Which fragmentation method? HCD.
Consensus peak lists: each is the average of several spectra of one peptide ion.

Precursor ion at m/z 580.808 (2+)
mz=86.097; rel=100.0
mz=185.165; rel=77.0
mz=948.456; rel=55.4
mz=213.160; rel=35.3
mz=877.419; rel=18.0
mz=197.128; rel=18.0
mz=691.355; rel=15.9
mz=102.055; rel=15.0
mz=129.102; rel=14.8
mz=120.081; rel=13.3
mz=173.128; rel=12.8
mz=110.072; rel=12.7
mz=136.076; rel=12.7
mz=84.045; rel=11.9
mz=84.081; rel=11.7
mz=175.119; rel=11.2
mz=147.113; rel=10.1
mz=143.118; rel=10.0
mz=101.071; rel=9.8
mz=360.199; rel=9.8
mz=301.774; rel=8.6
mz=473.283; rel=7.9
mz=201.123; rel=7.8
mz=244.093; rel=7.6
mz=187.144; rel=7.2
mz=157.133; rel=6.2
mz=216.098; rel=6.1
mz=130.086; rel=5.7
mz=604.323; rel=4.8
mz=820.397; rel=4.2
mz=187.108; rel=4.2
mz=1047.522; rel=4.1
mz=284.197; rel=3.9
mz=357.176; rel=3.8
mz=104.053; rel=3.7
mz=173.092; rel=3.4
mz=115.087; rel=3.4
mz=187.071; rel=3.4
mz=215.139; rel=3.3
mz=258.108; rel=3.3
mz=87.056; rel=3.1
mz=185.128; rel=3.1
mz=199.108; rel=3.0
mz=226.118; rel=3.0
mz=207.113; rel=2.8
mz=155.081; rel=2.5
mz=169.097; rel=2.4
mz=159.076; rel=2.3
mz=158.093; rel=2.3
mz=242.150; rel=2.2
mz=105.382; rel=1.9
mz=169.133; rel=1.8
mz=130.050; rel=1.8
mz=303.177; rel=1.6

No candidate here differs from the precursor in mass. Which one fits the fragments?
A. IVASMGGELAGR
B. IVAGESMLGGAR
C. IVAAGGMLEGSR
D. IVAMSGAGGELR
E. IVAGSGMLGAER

Best fit: B
Matched b and y ions stand at 7 for A, 12 for B, 6 for C, 6 for D and 7 for E.

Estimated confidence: 99%
Marked peaks: 86.097 -> immonium L/I; 185.165 -> a2; 948.456 -> y10; 213.160 -> b2; 877.419 -> y9; 691.355 -> y7; 102.055 -> immonium E; 84.045 -> immonium E-H2O; 175.119 -> y1; 360.199 -> y4; 473.283 -> y5; 604.323 -> y6; 820.397 -> y8; 1047.522 -> y11; 284.197 -> b3; 357.176 -> VAGE internal; 104.053 -> immonium M; 187.071 -> GE internal; 258.108 -> AGE internal; 159.076 -> GE-CO internal; 158.093 -> y1-NH3; 303.177 -> y3